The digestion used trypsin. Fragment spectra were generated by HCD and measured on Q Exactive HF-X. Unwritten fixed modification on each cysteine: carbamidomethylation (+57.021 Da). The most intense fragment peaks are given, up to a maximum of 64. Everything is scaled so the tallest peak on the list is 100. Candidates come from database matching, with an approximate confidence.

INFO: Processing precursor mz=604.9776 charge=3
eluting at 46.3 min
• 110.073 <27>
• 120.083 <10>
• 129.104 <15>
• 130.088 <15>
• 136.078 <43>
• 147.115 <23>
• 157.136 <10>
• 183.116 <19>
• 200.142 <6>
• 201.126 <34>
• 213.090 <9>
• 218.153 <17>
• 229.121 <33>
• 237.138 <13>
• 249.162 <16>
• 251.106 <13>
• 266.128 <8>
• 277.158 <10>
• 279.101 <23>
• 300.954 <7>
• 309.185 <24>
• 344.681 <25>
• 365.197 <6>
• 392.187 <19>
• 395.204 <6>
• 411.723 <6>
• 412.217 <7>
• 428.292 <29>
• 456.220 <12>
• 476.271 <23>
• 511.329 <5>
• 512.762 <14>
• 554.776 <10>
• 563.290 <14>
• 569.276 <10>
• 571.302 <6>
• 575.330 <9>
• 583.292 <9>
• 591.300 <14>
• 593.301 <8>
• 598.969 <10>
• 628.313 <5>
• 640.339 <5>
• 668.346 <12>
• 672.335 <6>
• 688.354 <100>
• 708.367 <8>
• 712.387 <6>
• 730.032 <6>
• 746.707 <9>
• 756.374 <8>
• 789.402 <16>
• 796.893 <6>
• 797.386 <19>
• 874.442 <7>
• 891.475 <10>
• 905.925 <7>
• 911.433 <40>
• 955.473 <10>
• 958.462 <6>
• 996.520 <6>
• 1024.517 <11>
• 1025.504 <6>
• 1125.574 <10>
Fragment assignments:
m/z 476.271: y4
m/z 591.300: y5 +D
m/z 688.354: y6 +P
m/z 344.681: y6²⁺
m/z 789.402: y7 +T
m/z 395.204: y7²⁺
m/z 569.276: b5
m/z 668.346: b6 +V
m/z 797.386: b7 +E
m/z 911.433: b8 +N
m/z 456.220: b8²⁺
m/z 1024.517: b9 +L
m/z 512.762: b9²⁺
m/z 1125.574: b10 +T
m/z 563.290: b10²⁺
m/z 237.138: b2-NH3
m/z 554.776: b10-NH3²⁺
m/z 996.520: a9
m/z 598.969: precursor-H2O³⁺
Potential peptides: {"RPGEEVENLTPDIMGR": "almost certain"}
PTMs: none
Elemental formula: C75H125N23O27S
Calculated mass: 1811.8836 Da
Matched intensity: 39%
Bonds covered: 8 of 15
Source protein: Arginine deiminase (arcA, A0AAW9JM70)
Location: 21-36
Protein's organism: Carnobacterium maltaromaticum
Precursor neutral mass: 1811.911 Da
Likely interfering peptide: IDYIVHQMAM(ox)AGLDQHM(ox)PLAK [z=4] - y1 147.115, y2 218.153, b2 229.121, b3 392.187, y4 428.292, y5 575.330, y6 712.387, y8 955.473